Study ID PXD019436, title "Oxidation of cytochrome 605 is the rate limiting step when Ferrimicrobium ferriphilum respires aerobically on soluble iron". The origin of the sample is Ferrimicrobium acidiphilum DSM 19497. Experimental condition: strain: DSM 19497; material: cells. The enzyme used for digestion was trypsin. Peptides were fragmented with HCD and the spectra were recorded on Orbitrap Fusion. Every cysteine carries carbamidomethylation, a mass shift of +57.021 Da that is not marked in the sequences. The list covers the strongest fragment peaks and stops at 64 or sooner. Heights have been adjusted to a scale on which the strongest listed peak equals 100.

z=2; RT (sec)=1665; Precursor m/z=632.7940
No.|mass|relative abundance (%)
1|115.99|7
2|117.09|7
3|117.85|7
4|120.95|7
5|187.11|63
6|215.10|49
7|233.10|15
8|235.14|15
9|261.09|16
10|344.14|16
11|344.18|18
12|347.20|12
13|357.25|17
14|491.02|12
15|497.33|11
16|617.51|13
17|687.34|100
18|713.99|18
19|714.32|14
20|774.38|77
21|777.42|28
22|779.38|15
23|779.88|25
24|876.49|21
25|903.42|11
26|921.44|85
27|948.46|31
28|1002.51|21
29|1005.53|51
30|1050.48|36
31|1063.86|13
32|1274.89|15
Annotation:
- y3 +ATR, 347.20
- y6 +PQD, 687.34
- y6++, 344.18
- y7 +S, 774.38
- y8 +F, 921.44
- y9 +E, 1050.48
- b2 +DV, 215.10
- b3 +E, 344.14
- y8-H2O, 903.42
- a2, 187.11
Best candidate: DVEFSPQDATR
Confidence: 0.99
Mods: none
Theoretical neutral mass: 1263.5731 Da
Share of listed intensity explained: 55%
Backbone bonds with an ion: 5 of 10
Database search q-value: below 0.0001
From protein: 2-isopropylmalate synthase (leuA1, A0A0D8FWY0)
Position in protein: 135-145
Observed mass: 1263.573 Da
Termini: one end was not made by the enzyme
Order not fixed by the main ion series: D1-V2, P6-D8, A9-R11